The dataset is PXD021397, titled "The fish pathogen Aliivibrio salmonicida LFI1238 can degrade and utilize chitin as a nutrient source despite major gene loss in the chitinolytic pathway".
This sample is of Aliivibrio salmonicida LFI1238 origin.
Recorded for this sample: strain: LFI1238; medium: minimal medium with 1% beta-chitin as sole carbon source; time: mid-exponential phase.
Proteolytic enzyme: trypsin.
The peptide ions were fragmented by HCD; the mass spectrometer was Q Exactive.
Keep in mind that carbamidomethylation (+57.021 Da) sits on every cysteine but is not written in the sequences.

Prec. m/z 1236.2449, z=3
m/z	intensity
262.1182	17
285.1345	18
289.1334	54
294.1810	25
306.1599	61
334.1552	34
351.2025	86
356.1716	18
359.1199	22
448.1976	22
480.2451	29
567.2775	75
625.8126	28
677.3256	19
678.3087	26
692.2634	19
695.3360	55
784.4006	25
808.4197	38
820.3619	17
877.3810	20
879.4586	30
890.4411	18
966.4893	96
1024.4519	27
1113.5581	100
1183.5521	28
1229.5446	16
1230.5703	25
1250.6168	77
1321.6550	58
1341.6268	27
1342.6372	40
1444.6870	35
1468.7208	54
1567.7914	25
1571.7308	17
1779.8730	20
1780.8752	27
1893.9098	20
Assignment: WFNEDKGFGFITQENGGPDVFAHFSAIQSEGFK [99%]
Theoretical neutral mass: 3705.7165 Da; Error: -1.0 ppm; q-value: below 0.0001; From protein: Cold shock-like protein (VSAL_II0614, B6ERN5); Location: 10-42; Taxon: Aliivibrio salmonicida; Order not fixed by the main ion series: W1-F2, E4-D5, G9-I11, T12-N15, P18-D19, F32-K33
Explained peaks:
m/z 294.18: y2
m/z 351.20: y3
m/z 480.25: y4
m/z 567.28: y5
m/z 695.34: y6
m/z 808.42: y7
m/z 879.46: y8
m/z 966.49: y9
m/z 1113.56: y10
m/z 1250.62: y11
m/z 625.81: y11++
m/z 1321.66: y12
m/z 1468.72: y13
m/z 1567.79: y14
m/z 784.40: y14++
m/z 1779.87: y16
m/z 890.44: y16++
m/z 1893.91: y18
m/z 1183.55: y22++
m/z 334.16: b2
m/z 448.20: b3
m/z 692.26: b5
m/z 820.36: b6
m/z 877.38: b7
m/z 1024.45: b8
m/z 1341.63: b11
m/z 677.33: y6-H2O
m/z 678.31: y6-NH3
m/z 306.16: a2
m/z 1230.57: parent-NH3+++
m/z 262.12: int(FN)
m/z 285.13: int(HF)
m/z 356.17: int(FAH)
m/z 359.12: int(NED)
m/z 1342.64: b11 iso1
m/z 1780.88: y16 iso1